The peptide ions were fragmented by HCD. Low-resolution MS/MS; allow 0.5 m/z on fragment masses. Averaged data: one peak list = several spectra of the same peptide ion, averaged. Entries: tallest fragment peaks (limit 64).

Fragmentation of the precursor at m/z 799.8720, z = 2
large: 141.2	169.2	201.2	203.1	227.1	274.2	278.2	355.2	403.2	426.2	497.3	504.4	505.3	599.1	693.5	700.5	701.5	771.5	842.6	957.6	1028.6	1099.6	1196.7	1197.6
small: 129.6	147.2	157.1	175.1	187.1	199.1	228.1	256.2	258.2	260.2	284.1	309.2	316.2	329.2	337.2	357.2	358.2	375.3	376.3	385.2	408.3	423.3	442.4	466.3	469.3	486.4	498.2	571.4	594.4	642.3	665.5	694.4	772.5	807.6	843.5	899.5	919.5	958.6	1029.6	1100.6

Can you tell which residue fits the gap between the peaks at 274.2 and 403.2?
Difference 129.0, in line with glutamate (E) (residue mass 129.0).

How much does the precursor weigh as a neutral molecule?
Mass (neutral) 1597.729 Da, computed as (m/z − 1.00728) × 2.

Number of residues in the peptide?
A total of 16 residues.

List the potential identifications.
1) SDAEPAADAAPVPEMK (0.99)

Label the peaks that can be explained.
y4 504.4 | y6 700.5 | y12 1196.7 | b3 274.2 | y12(2+) 599.1 | b2 203.1 | y12+i 1197.6 | y10 1028.6 | y2 278.2 | y9 957.6 | y8 842.6 | y7 771.5 | y11 1099.6 | y4+i 505.3 | b4 403.2 | y6+i 701.5 | y10+i 1029.6 | a4 375.3 | y11+i 1100.6 | y9+i 958.6 | a2 175.1 | y1 147.2 | y8+i 843.5 | y7+i 772.5 | b3-H2O 256.2 | y4-H2O 486.4 | y2-H2O 260.2 | b6 571.4 | b7 642.3 | b4-H2O 385.2 | b10 899.5

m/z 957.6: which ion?
The peak at m/z 957.6 is the ion y9, which here means the last 9 residues (DAAPVPEMK), charge 1+.

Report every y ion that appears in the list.
y1, y2, y4, y6, y7, y8, y9, y10, y11 and y12.

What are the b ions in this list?
b2, b3, b4, b6, b7 and b10.